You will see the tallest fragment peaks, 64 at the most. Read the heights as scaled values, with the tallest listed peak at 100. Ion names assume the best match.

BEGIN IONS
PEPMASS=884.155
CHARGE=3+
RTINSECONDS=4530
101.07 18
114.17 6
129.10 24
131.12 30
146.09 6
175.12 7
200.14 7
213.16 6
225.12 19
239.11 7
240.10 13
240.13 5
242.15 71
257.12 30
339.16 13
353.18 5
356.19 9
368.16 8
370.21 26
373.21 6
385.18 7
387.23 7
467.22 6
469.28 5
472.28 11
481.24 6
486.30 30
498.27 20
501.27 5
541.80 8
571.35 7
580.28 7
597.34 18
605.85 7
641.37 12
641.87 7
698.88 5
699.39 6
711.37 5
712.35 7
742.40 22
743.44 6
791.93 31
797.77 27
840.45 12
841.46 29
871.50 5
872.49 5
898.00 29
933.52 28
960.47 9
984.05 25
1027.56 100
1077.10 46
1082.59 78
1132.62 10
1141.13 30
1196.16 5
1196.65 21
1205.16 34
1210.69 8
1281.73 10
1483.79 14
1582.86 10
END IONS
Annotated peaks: 175.12: y1 +R | 486.30: y4 +PLT | 743.44: y7 +SAV | 871.50: y9 +GA | 1082.59: y11 +PN | 541.80: y11++ | 1210.69: y12 +K | 605.85: y12++ | 1281.73: y13 +A | 641.37: y13++ | 698.88: y14++ +D | 1483.79: y15 +S | 742.40: y15++ | 1582.86: y16 +V | 791.93: y16++ | 841.46: y17++ +V | 898.00: y18++ +L | 933.52: y19++ +A | 984.05: y20++ +T | 1027.56: y21++ +S | 1077.10: y22++ +V | 1141.13: y23++ +Q | 1205.16: y24++ +Q | 242.15: b2 +LQ | 370.21: b3 +Q | 498.27: b4 +Q | 597.34: b5 +V | 1132.62: y23-NH3++ | 1196.16: y24-H2O++ | 1196.65: y24-NH3++ | 225.12: b2-NH3 | 353.18: b3-NH3 | 481.24: b4-NH3 | 200.14: int. AK | 213.16: int. LV | 257.12: int. QQ | 356.19: int. QQV | 373.21: int. STAL | 101.07: imm. Q
Top candidate: LQQQVSTALVVSDAKPNGASAVPLTR
Confidence: very strong, 99%
Modified residues: none; Intensity explained: 78%; Bonds covered: 18 of 25; From protein: Clathrin adaptor alpha/beta/gamma-adaptin appendage Ig-like subdomain domain-containing protein (AXG93_4102s1020, A0A176VW45); Residues: 705-730; Neutral mass: 2649.443 Da

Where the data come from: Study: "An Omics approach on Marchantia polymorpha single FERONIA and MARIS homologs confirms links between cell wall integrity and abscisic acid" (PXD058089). The sample comes from Marchantia polymorpha. The sample: run type: fraction series; material: thallus with rhizoids; pooled conditions: Tak-1, Tak-2, Mpfer-1, Mpmri-1; extract: strong cation exchange fractionation; fraction: SCX fraction 6. Digestion was done with trypsin. Mass spectrometer: Q Exactive Plus. Fragmentation method: HCD.